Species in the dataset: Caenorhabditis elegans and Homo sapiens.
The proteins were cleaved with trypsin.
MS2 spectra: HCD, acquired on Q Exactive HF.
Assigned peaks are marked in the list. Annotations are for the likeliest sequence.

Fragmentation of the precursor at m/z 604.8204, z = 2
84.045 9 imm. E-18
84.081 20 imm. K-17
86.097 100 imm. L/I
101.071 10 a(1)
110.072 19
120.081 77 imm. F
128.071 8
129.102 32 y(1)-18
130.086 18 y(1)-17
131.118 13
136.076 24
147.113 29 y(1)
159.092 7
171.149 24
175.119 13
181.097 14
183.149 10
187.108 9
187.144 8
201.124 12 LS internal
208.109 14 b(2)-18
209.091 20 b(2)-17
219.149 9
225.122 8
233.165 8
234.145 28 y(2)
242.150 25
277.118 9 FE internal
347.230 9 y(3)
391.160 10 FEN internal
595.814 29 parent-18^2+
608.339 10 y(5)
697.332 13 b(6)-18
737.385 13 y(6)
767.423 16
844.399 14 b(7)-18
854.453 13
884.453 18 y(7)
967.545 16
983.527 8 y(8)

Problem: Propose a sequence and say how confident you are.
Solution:
  QPVFENFLSK (99%)

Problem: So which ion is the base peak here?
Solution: m/z 86.097: imm. L/I, the immonium ion of leucine or isoleucine.

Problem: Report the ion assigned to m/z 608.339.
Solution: m/z 608.339: y(5), the last 5 residues (NFLSK), charge 1+.

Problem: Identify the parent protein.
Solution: Peptide-N(4)-(N-acetyl-beta-glucosaminyl)asparagine amidase (png-1, Q9TW67, Caenorhabditis elegans), residues 349 to 358.